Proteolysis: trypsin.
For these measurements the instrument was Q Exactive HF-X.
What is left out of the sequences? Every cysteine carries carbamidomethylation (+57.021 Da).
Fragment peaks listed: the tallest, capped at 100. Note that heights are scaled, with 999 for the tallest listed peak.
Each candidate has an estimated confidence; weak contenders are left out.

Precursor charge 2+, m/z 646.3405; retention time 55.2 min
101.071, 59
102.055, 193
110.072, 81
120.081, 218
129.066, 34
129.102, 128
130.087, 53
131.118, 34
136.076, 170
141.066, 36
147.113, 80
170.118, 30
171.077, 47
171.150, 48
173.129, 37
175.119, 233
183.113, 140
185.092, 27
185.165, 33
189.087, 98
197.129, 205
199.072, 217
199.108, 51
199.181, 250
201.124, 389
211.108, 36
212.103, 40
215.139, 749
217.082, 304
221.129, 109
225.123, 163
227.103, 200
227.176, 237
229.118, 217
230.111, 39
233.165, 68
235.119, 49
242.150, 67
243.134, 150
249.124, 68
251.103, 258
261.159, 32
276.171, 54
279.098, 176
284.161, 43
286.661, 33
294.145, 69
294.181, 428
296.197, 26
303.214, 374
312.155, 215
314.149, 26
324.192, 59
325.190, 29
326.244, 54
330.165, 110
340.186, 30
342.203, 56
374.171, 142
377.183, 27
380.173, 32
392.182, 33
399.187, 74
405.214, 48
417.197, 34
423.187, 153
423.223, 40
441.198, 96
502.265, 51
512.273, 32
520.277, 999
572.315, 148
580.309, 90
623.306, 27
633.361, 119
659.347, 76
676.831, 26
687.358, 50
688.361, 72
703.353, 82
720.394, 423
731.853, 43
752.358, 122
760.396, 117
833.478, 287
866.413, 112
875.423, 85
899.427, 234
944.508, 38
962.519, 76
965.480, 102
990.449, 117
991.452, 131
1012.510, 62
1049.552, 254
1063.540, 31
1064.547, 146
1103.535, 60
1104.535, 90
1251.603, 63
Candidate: ELSELSLPEFK - 99%
Formula: C59H94N12O20
Monoisotopic mass: 1290.6707 Da
Error: -3.3 ppm
Matched intensity: 41%
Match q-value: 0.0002
Measured neutral mass: 1290.666 Da
Explained peaks:
- y4, 520.277
- a2, 215.139
- y2, 294.181
- y6, 720.394
- y7, 833.478
- y9, 1049.552
- Imm-F, 120.081
- b3-H2O, 312.155
- a1, 102.055
- b2-H2O, 225.123
- b2, 243.134
- int(PEF), 374.171
- y1-H2O, 129.102
- y5, 633.361
- b3, 330.165
- b4-H2O, 441.198
- y1, 147.113
- y8, 962.519
- y2-H2O, 276.171
- y1-NH3, 130.087
- y4-H2O, 502.265
- y3-H2O, 405.214
- y3, 423.223
- y8-H2O, 944.508
- int(SELS), 417.197
- int(LPE), 340.186
Probable co-eluting peptide: EVLLQTFLDDTSPGDKR/3 at m/z 645.33, with y1 175.119, b2 229.118, y2 303.214, b3 342.203, y5 572.315, y6 659.347, y7 760.396, y8 875.423, y9 990.449, y10 1103.535